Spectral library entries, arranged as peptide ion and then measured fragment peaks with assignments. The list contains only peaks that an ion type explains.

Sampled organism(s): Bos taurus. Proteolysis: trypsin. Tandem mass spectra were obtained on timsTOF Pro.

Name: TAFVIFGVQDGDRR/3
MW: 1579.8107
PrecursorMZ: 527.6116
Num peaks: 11
320.160 12 b3
331.220 4 y2
419.234 8 b4
423.219 5 y7++
451.724 10 y8++
525.258 40 y9++
581.801 100 y10++
631.335 68 y11++
704.870 97 y12++
728.337 4 y6-H2O
740.392 22 y13++
Confidence in the match: 99%

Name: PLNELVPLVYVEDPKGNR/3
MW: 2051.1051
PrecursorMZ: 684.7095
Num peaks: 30
286.173 6 y5++
325.188 11 b3
329.155 6 y3-NH3
357.178 14 int. LNE
439.258 6 int. ELVP
454.230 34 b4
456.245 11 int. NELV
473.277 7 int. PLVY
539.265 6 y9++
567.315 34 b5
571.334 38 y5
638.386 8 a6
652.359 7 y17+++
666.384 42 b6
678.705 14 precursor-H2O+++
679.038 23 precursor-NH3+++
686.357 9 y6
693.871 100 y12++
743.406 31 y13++
743.907 33 y13++ isotope
799.955 15 y14++
815.404 22 y7
864.480 9 y15++
914.467 9 y8
921.490 38 y16++
978.022 6 y17++
1077.533 5 y9
1078.530 7 y9 isotope
1176.591 8 y10
1386.738 6 y12
Confidence in the match: 99%

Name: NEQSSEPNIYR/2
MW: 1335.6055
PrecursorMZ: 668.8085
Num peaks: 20
244.098 12 b2
338.184 10 y2
372.152 16 b3
442.158 3 b4-NH3
451.257 4 y3
459.188 9 b4
529.188 4 b5-NH3
538.259 15 y9-H2O++
546.216 6 b5
547.268 22 y9++
547.766 24 y9++ isotope
657.247 8 b6-H2O
658.241 9 b6-NH3
659.800 14 precursor-H2O++
660.296 42 precursor-NH3++
662.362 100 y5
675.260 11 b6
878.438 22 y7
965.464 50 y8
1093.520 9 y9
Confidence in the match: 99%

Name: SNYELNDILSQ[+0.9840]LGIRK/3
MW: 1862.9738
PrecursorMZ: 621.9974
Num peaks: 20
202.084 8 b2
348.119 7 b3-NH3
401.744 4 y7++
473.321 9 y4
477.162 17 b4-NH3
494.183 6 b4
554.977 6 y14+++
572.341 6 y10++
615.995 7 precursor-H2O+++
616.326 19 precursor-NH3+++
629.360 28 y11++
629.861 33 y11++ isotope
676.898 3 y12-H2O++
685.904 94 y12++
741.419 18 y13-H2O++
750.427 50 y13++
802.472 7 y7
831.956 100 y14++
880.467 5 y15-NH3++
915.572 5 y8
Confidence in the match: 95%

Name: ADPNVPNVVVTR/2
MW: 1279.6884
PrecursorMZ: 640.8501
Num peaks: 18
212.105 6 int. PN
311.173 17 int. PNV
375.242 3 y3
381.138 2 b4-NH3
392.740 4 y7++
398.171 8 b4
469.245 7 a5
479.223 2 b5-H2O
480.212 1 b5-NH3
497.235 44 b5
539.310 14 y10-NH3++
547.820 96 y10++
573.373 2 y5
594.286 1 b6
632.343 2 precursor-NH3++
784.466 100 y7
883.537 7 y8
997.576 2 y9
Confidence in the match: 99%